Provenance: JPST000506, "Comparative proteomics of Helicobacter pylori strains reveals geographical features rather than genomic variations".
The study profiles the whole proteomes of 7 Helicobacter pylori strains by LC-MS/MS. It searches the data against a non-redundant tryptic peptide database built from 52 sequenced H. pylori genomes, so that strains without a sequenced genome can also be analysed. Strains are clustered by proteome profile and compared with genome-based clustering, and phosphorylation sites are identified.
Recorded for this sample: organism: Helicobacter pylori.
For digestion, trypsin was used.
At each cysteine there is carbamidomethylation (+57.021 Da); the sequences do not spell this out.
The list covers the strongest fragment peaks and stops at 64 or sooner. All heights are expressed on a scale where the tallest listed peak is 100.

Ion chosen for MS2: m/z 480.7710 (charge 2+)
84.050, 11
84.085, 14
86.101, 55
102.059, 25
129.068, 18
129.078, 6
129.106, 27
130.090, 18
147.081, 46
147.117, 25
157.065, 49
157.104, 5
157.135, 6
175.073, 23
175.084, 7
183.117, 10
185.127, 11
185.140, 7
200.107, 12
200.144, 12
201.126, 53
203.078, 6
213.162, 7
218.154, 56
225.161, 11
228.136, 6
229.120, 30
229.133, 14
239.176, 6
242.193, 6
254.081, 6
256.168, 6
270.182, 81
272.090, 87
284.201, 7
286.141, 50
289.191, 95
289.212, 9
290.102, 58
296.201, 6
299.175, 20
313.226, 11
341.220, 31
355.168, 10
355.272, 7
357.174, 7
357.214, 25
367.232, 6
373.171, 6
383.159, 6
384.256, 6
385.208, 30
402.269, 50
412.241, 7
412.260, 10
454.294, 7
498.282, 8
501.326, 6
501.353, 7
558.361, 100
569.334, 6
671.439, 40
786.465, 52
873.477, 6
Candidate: SSDLGVIAAK
Posterior probability: 99%
Chemical formula: C41H73N11O15; Bonds covered: 6 of 9; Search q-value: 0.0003; Precursor neutral mass: 959.527 Da; Residues the ladder does not order: G5-V6, A9-K10
Ions assigned: y6 = 558.36, y3 = 289.19, b3-H2O = 272.09, internal LGV = 270.18, b3 = 290.10, y2 = 218.15, y2-NH3 = 201.13, y8 = 786.47, internal DLG = 286.14, y4 = 402.27, y7 = 671.44, internal GVIA = 341.22, internal DL = 229.12, internal DLGV = 385.21, b2 = 175.07, internal VIA = 284.20, internal VI = 213.16, internal IAA = 256.17, internal SDLG = 373.17